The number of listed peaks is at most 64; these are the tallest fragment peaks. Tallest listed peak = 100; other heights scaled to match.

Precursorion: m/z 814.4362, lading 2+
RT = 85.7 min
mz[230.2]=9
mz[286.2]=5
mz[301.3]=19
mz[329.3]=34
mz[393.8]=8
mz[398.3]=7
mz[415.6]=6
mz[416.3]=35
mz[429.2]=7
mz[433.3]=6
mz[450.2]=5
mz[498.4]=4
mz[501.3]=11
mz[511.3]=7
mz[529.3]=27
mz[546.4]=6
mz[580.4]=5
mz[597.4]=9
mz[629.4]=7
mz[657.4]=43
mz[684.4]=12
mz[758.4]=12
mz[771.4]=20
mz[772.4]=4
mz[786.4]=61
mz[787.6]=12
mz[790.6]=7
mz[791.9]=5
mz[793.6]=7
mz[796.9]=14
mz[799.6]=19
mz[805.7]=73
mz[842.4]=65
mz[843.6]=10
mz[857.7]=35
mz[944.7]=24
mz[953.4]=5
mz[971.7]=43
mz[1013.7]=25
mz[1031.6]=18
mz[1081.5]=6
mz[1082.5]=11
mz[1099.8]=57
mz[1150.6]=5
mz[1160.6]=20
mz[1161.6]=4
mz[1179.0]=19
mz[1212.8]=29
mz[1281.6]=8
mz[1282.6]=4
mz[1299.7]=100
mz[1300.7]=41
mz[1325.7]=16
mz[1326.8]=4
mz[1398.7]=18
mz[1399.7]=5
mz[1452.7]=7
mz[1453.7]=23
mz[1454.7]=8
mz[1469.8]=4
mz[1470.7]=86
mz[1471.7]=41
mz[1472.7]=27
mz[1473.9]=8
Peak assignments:
ion	m/z
y3	450.2
y4	597.4
y5	684.4
y6	771.4
y7	842.4
y8	971.7
y9	1099.8
y10	1212.8
y11	1299.7
b1	329.3
b2	416.3
b3	529.3
b4	657.4
b5	786.4
b6	857.7
b7	944.7
b8	1031.6
b10	1325.7
b11	1453.7
y2-NH3	286.2
y3-NH3	433.3
y4-NH3	580.4
y8-H2O	953.4
y9-H2O	1081.5
y9-NH3	1082.5
y11-H2O	1281.6
b2-H2O	398.3
b3-H2O	511.3
b8-H2O	1013.7
b9-H2O	1160.6
a1	301.3
a3	501.3
a4	629.4
a5	758.4
a9	1150.6
p-H2O^2	805.7
y6+i	772.4
b5+i	787.6
y7+i	843.6
y11+i	1300.7
b10+i	1326.8
b11+i	1454.7
Top hit: [+229.1629]-VSLQEASSFFQR - almost certain
PTMs: a TMT 6/10/11-plex tag on the N-terminus | Molecular formula: C70[13C]4H115N18[15N]O22 | Monoisotopic mass: 1626.8569 Da | Intensity explained: 75% | Bonds covered: 11 of 11 | Neutral mass: 1626.858 Da | Specificity: one end was not made by the enzyme | Order not shown by the fragments: none

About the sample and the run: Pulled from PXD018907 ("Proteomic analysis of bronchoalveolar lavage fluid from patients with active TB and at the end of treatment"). Organism of origin: Homo sapiens. Recorded for this sample: material: bronchoalveolar lavage fluid supernatant; mixed groups: active TB pretreatment and end of treatment in one TMT set; extract: albumin and IgG depleted, C18 StageTip fractionated peptides; fraction: fraction 7. Proteolysis was carried out with trypsin. MS/MS on Orbitrap Fusion Lumos, fragmentation by CID. The fragment scans are low resolution (about ±0.5 m/z).